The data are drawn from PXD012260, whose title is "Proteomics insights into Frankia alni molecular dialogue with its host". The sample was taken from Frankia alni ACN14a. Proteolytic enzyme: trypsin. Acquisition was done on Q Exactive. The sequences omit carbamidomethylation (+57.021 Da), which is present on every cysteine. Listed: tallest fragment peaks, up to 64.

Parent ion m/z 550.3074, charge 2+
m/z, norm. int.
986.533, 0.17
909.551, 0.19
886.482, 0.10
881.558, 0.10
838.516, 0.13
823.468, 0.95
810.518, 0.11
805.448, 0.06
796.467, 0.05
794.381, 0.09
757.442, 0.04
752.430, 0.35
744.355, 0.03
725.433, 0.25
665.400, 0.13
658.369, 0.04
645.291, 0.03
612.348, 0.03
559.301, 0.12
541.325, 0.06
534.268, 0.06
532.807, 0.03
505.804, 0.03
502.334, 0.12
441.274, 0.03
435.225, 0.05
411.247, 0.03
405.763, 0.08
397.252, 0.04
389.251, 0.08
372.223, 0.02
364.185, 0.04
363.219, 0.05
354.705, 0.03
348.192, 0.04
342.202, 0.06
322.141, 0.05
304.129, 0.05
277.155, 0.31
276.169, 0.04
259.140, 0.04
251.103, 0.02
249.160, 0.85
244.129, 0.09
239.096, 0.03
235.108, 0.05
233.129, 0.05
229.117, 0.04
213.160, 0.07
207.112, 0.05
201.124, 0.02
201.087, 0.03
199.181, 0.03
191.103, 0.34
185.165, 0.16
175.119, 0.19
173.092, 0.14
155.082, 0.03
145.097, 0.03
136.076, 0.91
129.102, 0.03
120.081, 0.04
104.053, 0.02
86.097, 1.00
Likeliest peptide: LYASYLITR (prob. 90%)
Modified residues: none | Backbone bonds with an ion: 8 of 8 | Protein match: Levansucrase (Beta-D-fructofuranosyl transferase) (Sucrose 6-fructosyl transferase) (FRAAL2465, Q0RMY2) | Position in protein: 150-158 | Protein's organism: Frankia alni | Neutral mass: 1098.600 Da | Residues whose order the peaks leave open: none
Peak labels:
86.097,immonium L/I
136.076,immonium Y
175.119,y1
207.112,internal YA-CO
235.108,internal YA
249.160,a2
251.103,internal SY
276.169,y2
277.155,b2
304.129,internal YAS-H2O
322.141,internal YAS
348.192,b3
364.185,internal SYL
372.223,y3-NH3
389.251,y3
435.225,b4
502.334,y4
665.400,y5
752.430,y6
823.468,y7
986.533,y8
Looks chimeric with: VIEVVPGMVR/2 at m/z 549.82, with b2 213.160, b3 342.202, b4 441.274, y5 559.301, y6 658.369, y7 757.442, y8 886.482